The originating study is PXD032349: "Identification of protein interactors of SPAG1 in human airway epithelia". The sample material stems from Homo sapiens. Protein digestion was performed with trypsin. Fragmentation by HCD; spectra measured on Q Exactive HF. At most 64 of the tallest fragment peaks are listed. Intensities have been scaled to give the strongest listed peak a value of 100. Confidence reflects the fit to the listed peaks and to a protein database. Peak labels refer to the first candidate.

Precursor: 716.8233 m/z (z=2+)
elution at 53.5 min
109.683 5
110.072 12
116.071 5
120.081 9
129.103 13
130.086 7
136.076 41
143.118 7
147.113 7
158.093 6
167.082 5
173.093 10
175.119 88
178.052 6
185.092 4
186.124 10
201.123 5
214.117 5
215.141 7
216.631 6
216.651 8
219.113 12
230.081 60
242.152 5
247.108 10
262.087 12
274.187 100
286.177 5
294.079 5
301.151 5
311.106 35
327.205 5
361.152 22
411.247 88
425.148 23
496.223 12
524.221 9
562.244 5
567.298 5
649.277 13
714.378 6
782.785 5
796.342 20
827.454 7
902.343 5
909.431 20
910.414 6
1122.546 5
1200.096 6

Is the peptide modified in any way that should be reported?
Yes, modified as follows: oxidation on M2 and trioxidation on C8.

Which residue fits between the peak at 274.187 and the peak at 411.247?
The separation is 137.060, consistent with histidine (H) at residue mass 137.059.

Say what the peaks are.
175.119 = y1+, 274.187 = y2+, 411.247 = y3+, 562.244 = y4+, 649.277 = y5+, 796.342 = y6+, 909.431 = y7+, 1122.546 = y9+, 311.106 = b2+, 425.148 = b3+, 524.221 = b4+, 158.093 = y1-NH3+, 247.108 = b2-CH4SO+, 361.152 = b3-CH4SO+, 496.223 = a4+, 186.124 = internal NV-CO, 214.117 = internal NV, 262.087 = internal M(+15.99)N, 327.205 = internal NVL, 110.072 = Imm-H, 120.081 = Imm-F, 136.076 = Imm-Y

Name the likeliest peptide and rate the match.
* YM(+15.99)NVLFSC(+47.98)HVR (fairly high)

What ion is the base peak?
m/z 274.187 is due to y2+, that is, the last 2 residues (VR), charge 1+.

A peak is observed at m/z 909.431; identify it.
m/z 909.431: y7+, the last 7 residues (LFSCHVR), charge 1+.

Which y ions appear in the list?
y1, y2, y3, y4, y5, y6, y7 and y9.